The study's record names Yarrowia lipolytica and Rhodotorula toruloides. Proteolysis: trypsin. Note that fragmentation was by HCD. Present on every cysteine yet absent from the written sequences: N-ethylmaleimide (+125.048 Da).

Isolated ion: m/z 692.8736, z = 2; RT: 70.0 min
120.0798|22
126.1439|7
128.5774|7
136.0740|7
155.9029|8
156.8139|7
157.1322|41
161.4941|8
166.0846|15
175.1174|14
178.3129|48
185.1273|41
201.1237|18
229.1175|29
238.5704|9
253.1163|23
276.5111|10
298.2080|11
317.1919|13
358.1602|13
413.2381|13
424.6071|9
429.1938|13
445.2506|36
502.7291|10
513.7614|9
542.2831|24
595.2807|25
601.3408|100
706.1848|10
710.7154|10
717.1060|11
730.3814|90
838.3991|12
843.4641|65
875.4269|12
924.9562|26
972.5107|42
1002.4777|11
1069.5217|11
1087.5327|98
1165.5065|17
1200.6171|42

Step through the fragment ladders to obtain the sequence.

Precursor record: m/z 692.8736 | charge 2+ | neutral mass 1383.733 Da.

y series read C-terminus first; origin at water plus a proton (19.018):
y1 175.1174: +156.0996 = R
y3 317.1919: +142.0745 = tentatively A + A
y4 445.2506: +128.0587 = Q
y 601.3408: +156.0902 = a gap that fits R, or G + V (order open)
y 730.3814: +129.0406 = E
y 843.4641: +113.0827 = L/I
y 972.5107: +129.0466 = E
y 1087.5327: +115.0220 = D
y 1200.6171: +113.0844 = L/I
Remainder from the last y ion to MH+: 184.12 = a gap that fits A + L/I (order open)

b series, read from the N-terminus, starting from a proton (1.007):
b2 185.1273: +184.1200 = a gap that fits A + L/I (order open)
b3 298.2080: +113.0807 = L/I
b4 413.2381: +115.0301 = D
b5 542.2831: +129.0450 = E

Putting the steps together: {184.1200}LDELE{156.0902}Q{142.0745}R. This is not a full sequence. Any L could be I.

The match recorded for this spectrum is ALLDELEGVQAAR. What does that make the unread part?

184.1200 Da is AL, whose residues add up to 184.121.
156.0902 Da is GV, whose residues add up to 156.090.
142.0745 Da is AA, whose residues add up to 142.074.
The peptide's calculated mass is 1383.736 Da.

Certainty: almost certain, 99%
Annotated peaks: 601.3408 -> y6, 1087.5327 -> y10, 730.3814 -> y7, 843.4641 -> y8, 1200.6171 -> y11, 972.5107 -> y9, 185.1273 -> b2, 157.1322 -> a2, 445.2506 -> y4, 229.1175 -> internal LD, 542.2831 -> b5, 201.1237 -> internal LD-CO, 175.1174 -> y1, 429.1938 -> internal ELEG, 413.2381 -> b4, 317.1919 -> y3, 358.1602 -> internal LDE, 1069.5217 -> y10-H2O, 298.2080 -> b3